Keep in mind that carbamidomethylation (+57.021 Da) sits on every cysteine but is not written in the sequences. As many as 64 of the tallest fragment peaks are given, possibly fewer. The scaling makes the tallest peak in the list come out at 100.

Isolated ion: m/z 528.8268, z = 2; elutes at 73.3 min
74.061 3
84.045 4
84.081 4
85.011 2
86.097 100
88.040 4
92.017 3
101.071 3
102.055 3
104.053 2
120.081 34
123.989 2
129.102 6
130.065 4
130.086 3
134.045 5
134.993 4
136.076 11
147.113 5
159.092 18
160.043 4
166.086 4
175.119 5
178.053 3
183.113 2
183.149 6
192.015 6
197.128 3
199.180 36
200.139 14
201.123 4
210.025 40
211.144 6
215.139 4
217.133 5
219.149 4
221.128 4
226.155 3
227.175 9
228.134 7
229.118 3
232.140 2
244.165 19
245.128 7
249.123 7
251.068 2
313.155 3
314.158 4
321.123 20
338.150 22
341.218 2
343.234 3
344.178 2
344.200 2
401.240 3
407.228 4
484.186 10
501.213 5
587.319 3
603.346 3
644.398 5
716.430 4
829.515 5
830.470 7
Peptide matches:
* LLWSTLVPK (prob. 99%)
Modifications: none
Molecular formula: C52H85N11O12
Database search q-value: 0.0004
Order taken from the database: S4-L6
Peaks accounted for: 74.06 (imm(T)), 84.08 (imm(K-17)), 86.10 (imm(L/I)), 129.10 (y1-18), 130.09 (y1-17), 147.11 (y1), 159.09 (imm(W)), 199.18 (a2), 226.16 (y2-18), 227.18 (b2), 244.17 (y2), 343.23 (y3), 401.24 (int STLV), 407.23 (y7-17(2+)), 644.40 (y6), 830.47 (y7)

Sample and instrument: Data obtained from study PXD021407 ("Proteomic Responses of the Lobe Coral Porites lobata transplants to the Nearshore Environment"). Species sampled: Porites lobata. Recorded for this sample: material: coral fragment; extract: host S9 post-mitochondrial protein fraction, tryptic digest. Proteolysis: trypsin. Fragmentation was carried out by HCD, with Q Exactive as the instrument.